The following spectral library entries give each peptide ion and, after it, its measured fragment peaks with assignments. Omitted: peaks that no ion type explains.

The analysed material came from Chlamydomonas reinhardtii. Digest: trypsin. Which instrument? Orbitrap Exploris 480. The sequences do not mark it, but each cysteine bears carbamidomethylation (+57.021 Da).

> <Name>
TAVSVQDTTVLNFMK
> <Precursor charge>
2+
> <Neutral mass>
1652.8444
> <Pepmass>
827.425
173.092: 100 b2
272.160: 30 b3
278.152: 12 y2
341.182: 64 b4-H2O
359.192: 24 b4
425.222: 12 y3
440.251: 22 b5-H2O
539.266: 35 y4
652.351: 44 y5
751.421: 18 y6
852.471: 19 y7
953.517: 32 y8
1068.541: 64 y9
1179.572: 38 y10-NH3
1196.598: 93 y10
1295.666: 33 y11
1382.700: 71 y12
Assignment confidence: very likely

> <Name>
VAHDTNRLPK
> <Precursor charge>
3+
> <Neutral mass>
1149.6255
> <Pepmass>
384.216
129.103: 72 y1-H2O
130.087: 31 y1-NH3
143.119: 52 a2
147.113: 31 y1
171.114: 20 b2
226.155: 18 y2-H2O
244.167: 40 y2
324.131: 13 internal AHD
327.514: 77 y8^3
351.193: 38 y9^3
397.698: 38 b7^2
422.239: 16 y7^2
482.260: 17 y8-NH3^2
487.224: 19 internal DTNR
490.767: 98 y8^2
526.286: 64 y9^2
728.443: 56 y6
825.461: 11 y7-H2O
826.447: 19 y7-NH3
843.471: 100 y7
Assignment confidence: near certain